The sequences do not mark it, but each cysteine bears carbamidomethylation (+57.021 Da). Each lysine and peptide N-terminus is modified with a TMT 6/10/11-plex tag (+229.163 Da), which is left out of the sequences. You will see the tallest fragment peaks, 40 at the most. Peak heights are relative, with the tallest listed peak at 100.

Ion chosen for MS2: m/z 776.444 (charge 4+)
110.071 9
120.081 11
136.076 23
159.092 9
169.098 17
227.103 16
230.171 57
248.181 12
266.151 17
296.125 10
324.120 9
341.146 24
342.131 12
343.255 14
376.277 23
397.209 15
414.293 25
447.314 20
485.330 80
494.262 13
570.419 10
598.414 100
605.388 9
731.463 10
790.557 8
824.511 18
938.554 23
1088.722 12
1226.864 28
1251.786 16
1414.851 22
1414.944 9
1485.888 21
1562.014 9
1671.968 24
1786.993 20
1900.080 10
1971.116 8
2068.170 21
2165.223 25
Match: LAALPENPPAIDWAYYKANVAK
Certainty: 99%
Alternative assignments: none close
Mods: only the fixed ones; Monoisotopic mass: 3101.7522 Da; Bond coverage: 18 of 21; Source protein: ATP synthase peripheral stalk subunit d, mitochondrial (ATP5PD, O75947)
Labelled peaks: 136.076 (Y immonium) | 159.092 (W immonium) | 169.098 (int PA) | 227.103 (int PE) | 230.171 (cleaved tag) | 266.151 (int PPA) | 341.146 (int PEN) | 343.255 (b1) | 376.277 (y1) | 397.209 (int PAID) | 414.293 (b2) | 447.314 (y2) | 485.330 (b3) | 494.262 (int PPAID) | 570.419 (a4) | 598.414 (b4) | 731.463 (y5) | 824.511 (b6) | 938.554 (b7) | 1088.722 (y6) | 1251.786 (y7) | 1414.851 (y8) | 1485.888 (y9) | 1671.968 (y10) | 1786.993 (y11) | 1900.080 (y12) | 1971.116 (y13) | 2068.170 (y14) | 2165.223 (y15)

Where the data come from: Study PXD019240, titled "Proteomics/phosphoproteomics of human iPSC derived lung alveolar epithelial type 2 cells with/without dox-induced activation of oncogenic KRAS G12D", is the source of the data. The analysed material came from Homo sapiens. The digesting enzyme was trypsin. The experiment used Q Exactive HF-X as its mass spectrometer. The peak lists were processed by MaxQuant, which moves fragments of known charge to their 1+ m/z.